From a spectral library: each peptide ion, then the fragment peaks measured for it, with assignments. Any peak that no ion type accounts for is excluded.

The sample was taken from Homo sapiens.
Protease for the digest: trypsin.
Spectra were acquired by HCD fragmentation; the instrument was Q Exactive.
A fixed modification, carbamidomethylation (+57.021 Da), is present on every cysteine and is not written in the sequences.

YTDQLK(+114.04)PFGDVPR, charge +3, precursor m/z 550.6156
101.072 8.5 <imm Q>
120.081 14.8 <imm F>
136.076 100.0 <imm Y>
175.119 16.9 <y1>
217.082 6.4 <int. TD>
217.134 25.3 <int. PF-CO>
237.124 29.1 <a2>
244.093 24.8 <int. DQ>
245.129 8.4 <int. PF>
247.108 5.8 <b2-H2O>
255.146 14.7 <y2-NH3>
265.119 21.9 <b2>
272.172 20.1 <y2>
345.141 15.1 <int. TDQ>
357.178 8.6 <int. DQL>
371.241 53.8 <y3>
394.209 20.5 <y7^2+>
417.178 6.2 <int. PFGD>
458.225 7.6 <int. TDQL>
508.206 10.4 <b4>
515.278 7.6 <y8^2+>
543.290 38.8 <y5>
593.295 5.8 <a5>
621.288 9.1 <b5>
690.359 30.0 <y6>
787.412 93.9 <y7>
How sure: 0.99

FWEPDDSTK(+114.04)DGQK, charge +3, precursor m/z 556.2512
101.072 6.6 <imm Q>
120.081 100.0 <imm F>
129.103 32.7 <y1-H2O>
130.087 17.7 <y1-NH3>
147.113 27.3 <y1>
159.092 16.8 <imm W>
213.087 8.6 <int. PD>
306.161 38.3 <a2>
328.114 8.7 <int. PDD>
332.194 20.5 <y3>
334.156 26.2 <b2>
447.221 15.7 <y4>
602.777 15.4 <y10^2+>
689.362 11.1 <y5>
790.411 8.2 <y6>
How sure: 0.99

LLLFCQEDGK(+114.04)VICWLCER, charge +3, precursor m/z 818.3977
101.072 6.5 <imm Q>
120.081 23.6 <imm F>
133.044 11.3 <imm C(cam)>
175.119 22.0 <y1>
185.165 9.0 <int. VI-CO>
199.181 93.6 <a2>
213.160 7.1 <int. VI>
227.176 100.0 <b2>
233.165 14.7 <int. LF-CO>
261.160 10.3 <int. LF>
274.122 4.6 <int. IC>
289.097 10.8 <int. CQ>
304.163 5.9 <y2>
308.107 8.4 <int. FC>
340.260 17.8 <b3>
418.140 5.4 <int. CQE>
421.192 7.3 <int. LFC>
464.193 26.8 <y3>
577.278 25.9 <y4>
763.358 32.3 <y5>
923.389 54.5 <y6>
1036.474 39.2 <y7>
1135.543 18.7 <y8>
1434.701 5.9 <y10>
How sure: 0.99

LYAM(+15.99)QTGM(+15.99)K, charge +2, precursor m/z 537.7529
129.103 21.3 <y1-H2O>
130.087 8.0 <y1-NH3>
136.076 100.0 <imm Y>
147.113 11.3 <y1>
207.113 6.5 <int. YA-CO>
235.108 5.6 <int. YA>
249.160 88.7 <a2>
277.155 24.2 <b2>
287.172 5.6 <y3-CH4SO>
348.193 4.8 <b3>
351.171 10.9 <y3>
388.220 7.5 <y4-CH4SO>
452.219 6.9 <y4>
516.278 5.7 <y5-CH4SO>
563.253 5.7 <y5-NH3>
580.278 8.2 <y5>
663.314 12.6 <y6-CH4SO>
727.313 9.8 <y6>
734.352 45.7 <y7-CH4SO>
798.351 19.6 <y7>
897.415 9.9 <y8-CH4SO>
How sure: 0.99